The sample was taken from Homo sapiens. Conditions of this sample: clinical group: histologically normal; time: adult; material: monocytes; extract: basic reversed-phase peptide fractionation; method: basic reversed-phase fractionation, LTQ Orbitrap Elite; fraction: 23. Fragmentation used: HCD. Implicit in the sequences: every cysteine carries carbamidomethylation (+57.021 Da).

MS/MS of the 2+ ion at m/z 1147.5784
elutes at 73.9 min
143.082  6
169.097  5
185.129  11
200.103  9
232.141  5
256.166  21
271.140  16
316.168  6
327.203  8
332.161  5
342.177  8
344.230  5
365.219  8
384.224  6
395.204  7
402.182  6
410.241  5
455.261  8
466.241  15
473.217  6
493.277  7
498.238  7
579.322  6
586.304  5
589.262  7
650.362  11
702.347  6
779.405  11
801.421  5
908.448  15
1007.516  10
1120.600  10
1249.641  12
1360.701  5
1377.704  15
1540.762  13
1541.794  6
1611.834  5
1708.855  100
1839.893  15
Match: LAAAQMPAYQELVEEAIAYGR (near certain)
Modified residues: none
Elemental formula: C102H160N26O32S
Calculated mass: 2293.1413 Da
Share of listed intensity explained: 84%
Bond coverage: 17 of 20
Order not fixed by the main ion series: L1-A2, P7-A8, G20-R21
Fragment matches:
143.082  6 = int. AA
169.097  5 = int. PA
185.129  11 = b2
200.103  9 = int. AQ
232.141  5 = y2
256.166  21 = b3
271.140  16 = int. AAQ
316.168  6 = ?
327.203  8 = b4
332.161  5 = int. PAY
342.177  8 = int. AAAQ
344.230  5 = ?
365.219  8 = ?
384.224  6 = ?
395.204  7 = y3
402.182  6 = int. AAQM
410.241  5 = ?
455.261  8 = b5
466.241  15 = y4
473.217  6 = ?
493.277  7 = ?
498.238  7 = ?
579.322  6 = y5
586.304  5 = b6
589.262  7 = int. PAYQE
650.362  11 = y6
702.347  6 = int. PAYQEL
779.405  11 = y7
801.421  5 = ?
908.448  15 = y8
1007.516  10 = y9
1120.600  10 = y10
1249.641  12 = y11
1360.701  5 = ?
1377.704  15 = y12
1540.762  13 = y13
1541.794  6 = ?
1611.834  5 = ?
1708.855  100 = y15
1839.893  15 = y16